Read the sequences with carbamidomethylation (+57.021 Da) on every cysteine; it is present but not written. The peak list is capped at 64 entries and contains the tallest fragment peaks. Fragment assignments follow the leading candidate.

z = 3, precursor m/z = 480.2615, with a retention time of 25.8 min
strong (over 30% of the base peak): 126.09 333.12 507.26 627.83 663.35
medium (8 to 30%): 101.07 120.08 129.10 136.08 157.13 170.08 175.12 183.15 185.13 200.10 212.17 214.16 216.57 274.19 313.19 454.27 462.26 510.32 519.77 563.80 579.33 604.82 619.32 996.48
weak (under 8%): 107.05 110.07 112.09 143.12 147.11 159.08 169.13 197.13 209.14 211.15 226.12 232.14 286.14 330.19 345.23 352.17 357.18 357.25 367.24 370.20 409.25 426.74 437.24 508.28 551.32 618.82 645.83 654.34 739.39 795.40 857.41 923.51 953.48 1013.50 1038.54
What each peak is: imm Q 101.07, imm R-NH3 112.09, imm Y 136.08, a(2) 157.13, int(PV-CO) 169.13, y(1) 175.12, int(IP-CO) 183.15, b(2) 185.13, int(PV) 197.13, int(AQ) 200.10, int(IP) 211.15, y(2) 232.14, b(3) 313.19, y(3) 345.23, b(4)-NH3 409.25, y(9) 2+ 507.26, y(10) 2+ 563.80, y(5) 579.33, y(11)-H2O 2+ 618.82, y(11)-NH3 2+ 619.32, y(11) 2+ 627.83, y(12)-H2O 2+ 654.34, y(12) 2+ 663.35, y(9)-NH3 996.48, y(9) 1013.50
Likeliest peptide: IAQIPVSEAYLGR with a sodium ion in place of a proton (+21.982 Da); the site is not settled [0.90]
Measured neutral mass: 1437.763 Da

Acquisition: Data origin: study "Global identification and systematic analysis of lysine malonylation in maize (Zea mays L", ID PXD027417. This sample is of Zea mays origin. Recorded for this sample: strain: Qingnong-11; material: young leaves; time: four-leaf stage; setting: greenhouse, 25 °C; extract: anti-malonyllysine antibody enrichment of tryptic peptides. The digesting enzyme was trypsin. Mass spectrometer: Q Exactive Plus. Fragmentation method: HCD.